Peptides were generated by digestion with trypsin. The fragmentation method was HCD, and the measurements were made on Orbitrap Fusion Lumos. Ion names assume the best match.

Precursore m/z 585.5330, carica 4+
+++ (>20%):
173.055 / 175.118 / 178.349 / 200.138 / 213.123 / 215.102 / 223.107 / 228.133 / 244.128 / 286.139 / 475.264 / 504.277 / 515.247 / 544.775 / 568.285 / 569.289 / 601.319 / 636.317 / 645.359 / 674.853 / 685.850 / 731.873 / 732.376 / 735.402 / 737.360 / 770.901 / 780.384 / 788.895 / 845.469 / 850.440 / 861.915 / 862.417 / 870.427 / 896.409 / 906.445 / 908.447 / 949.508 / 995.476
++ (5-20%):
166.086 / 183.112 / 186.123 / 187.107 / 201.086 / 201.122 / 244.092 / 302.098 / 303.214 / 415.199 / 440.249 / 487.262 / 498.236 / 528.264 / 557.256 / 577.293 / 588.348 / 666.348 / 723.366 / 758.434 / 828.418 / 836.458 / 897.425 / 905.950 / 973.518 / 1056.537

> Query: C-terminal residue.
K, that is, lysine.

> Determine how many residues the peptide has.
20 residues.

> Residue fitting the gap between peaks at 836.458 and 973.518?
The spacing of 137.060 matches histidine (H), whose residue mass is 137.059.

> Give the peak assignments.
m/z 303.214: y2
m/z 475.264: y4
m/z 588.348: y5
m/z 735.402: y6
m/z 836.458: y7
m/z 973.518: y8
m/z 487.262: y8^2+
m/z 544.775: y9^2+
m/z 601.319: y10^2+
m/z 674.853: y11^2+
m/z 731.873: y12^2+
m/z 788.895: y13^2+
m/z 870.427: y14^2+
m/z 905.950: y15^2+
m/z 228.133: b2
m/z 666.348: y11-17^2+
m/z 723.366: y12-17^2+
m/z 780.384: y13-17^2+
m/z 861.915: y14-17^2+
m/z 897.425: y15-17^2+
m/z 200.138: a2
m/z 286.139: int LGD
m/z 302.098: int GDE
m/z 732.376: y12^2+ iso1
m/z 862.417: y14-17^2+ iso1
m/z 906.445: y15^2+ iso1

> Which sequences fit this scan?
NLGDEAYNNFLDHTFLGDRK [almost certain]